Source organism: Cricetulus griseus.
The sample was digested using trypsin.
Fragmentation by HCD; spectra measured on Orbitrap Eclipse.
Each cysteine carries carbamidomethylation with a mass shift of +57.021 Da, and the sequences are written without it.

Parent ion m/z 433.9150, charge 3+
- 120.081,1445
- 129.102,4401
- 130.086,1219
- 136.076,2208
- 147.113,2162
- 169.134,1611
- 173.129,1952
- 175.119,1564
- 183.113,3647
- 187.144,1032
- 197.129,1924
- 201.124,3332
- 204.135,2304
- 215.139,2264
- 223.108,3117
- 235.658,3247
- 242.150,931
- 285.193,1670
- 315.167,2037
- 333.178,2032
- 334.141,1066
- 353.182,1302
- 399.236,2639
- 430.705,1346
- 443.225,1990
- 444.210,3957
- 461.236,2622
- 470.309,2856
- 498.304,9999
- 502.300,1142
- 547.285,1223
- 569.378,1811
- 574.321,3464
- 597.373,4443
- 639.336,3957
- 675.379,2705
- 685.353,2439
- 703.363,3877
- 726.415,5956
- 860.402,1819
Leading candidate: LEPVLSSSLAQR (about even)
Measured neutral mass: 1298.723 Da
Assigned peaks: 175.119 (y1+), 215.139 (a2+), 574.321 (y5+), 726.415 (b7+)